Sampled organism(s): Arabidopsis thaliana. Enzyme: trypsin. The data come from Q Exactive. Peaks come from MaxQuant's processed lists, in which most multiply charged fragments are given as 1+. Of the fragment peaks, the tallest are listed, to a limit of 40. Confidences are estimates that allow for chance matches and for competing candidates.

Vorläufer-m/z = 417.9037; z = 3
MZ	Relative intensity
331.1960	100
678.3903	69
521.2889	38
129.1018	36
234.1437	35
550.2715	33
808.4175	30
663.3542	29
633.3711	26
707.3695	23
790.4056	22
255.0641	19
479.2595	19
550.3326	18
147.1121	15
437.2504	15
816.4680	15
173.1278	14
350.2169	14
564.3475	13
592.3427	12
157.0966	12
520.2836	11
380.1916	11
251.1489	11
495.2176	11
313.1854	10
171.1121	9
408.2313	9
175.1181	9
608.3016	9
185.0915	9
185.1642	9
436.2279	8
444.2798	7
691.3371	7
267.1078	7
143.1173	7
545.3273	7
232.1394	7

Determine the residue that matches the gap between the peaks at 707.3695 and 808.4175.
Gap 101.0480: threonine (T), residue mass 101.0477.

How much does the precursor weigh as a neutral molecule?
(m/z − 1.00728) × 3 = 1250.689 Da.

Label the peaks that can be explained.
129.1018 (y1-H2O) | 147.1121 (y1) | 157.0966 (y3-H2O(2+)) | 185.0915 (int PS) | 185.1642 (a2) | 234.1437 (y2) | 251.1489 (int LH) | 267.1078 (int HE) | 313.1854 (y3-H2O) | 331.1960 (y3) | 350.2169 (b3) | 380.1916 (int LHE) | 444.2798 (y4) | 479.2595 (b4) | 495.2176 (int HELD) | 545.3273 (y5) | 564.3475 (a5) | 592.3427 (b5) | 707.3695 (b6) | 790.4056 (b7-H2O) | 808.4175 (b7)

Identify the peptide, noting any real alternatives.
VLHELDTLPSK
Reliability: very high, 99%

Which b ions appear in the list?
b3, b4, b5, b6 and b7.

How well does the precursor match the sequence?
With a calculated m/z of 417.9030, the error comes to +1.8 ppm.

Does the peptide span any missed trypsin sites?
None were missed.

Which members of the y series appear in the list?
y1, y2, y3, y4 and y5.